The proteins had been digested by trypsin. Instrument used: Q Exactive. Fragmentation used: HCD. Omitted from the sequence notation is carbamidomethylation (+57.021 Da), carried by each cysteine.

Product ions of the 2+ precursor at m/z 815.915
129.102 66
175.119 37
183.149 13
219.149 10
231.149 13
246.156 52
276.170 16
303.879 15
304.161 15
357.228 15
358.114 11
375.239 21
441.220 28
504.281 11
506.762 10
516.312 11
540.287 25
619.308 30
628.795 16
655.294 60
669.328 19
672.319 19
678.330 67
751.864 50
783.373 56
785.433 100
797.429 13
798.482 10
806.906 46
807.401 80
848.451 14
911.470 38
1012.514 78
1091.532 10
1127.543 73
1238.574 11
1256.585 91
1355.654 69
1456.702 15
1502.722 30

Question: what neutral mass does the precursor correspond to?
Neutral mass: 1629.815 Da; formula: (m/z − 1.00728) × 2.

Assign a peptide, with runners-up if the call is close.
  KFVEDTKNEVHER 99%

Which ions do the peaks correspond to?
| m/z | ion |
|---|---|
| 175.12 | y1 |
| 304.16 | y2 |
| 441.22 | y3 |
| 540.29 | y4 |
| 669.33 | y5 |
| 783.37 | y6 |
| 911.47 | y7 |
| 1012.51 | y8 |
| 506.76 | y8^2 |
| 1127.54 | y9 |
| 1256.59 | y10 |
| 628.80 | y10^2 |
| 1355.65 | y11 |
| 678.33 | y11^2 |
| 1502.72 | y12 |
| 751.86 | y12^2 |
| 276.17 | b2 |
| 375.24 | b3 |
| 504.28 | b4 |
| 619.31 | b5 |
| 848.45 | b7 |
| 1091.53 | b9 |
| 1456.70 | b12 |
| 1238.57 | y10-H2O |
| 357.23 | b3-H2O |
| 806.91 | p-H2O^2 |
| 807.40 | p-NH3^2 |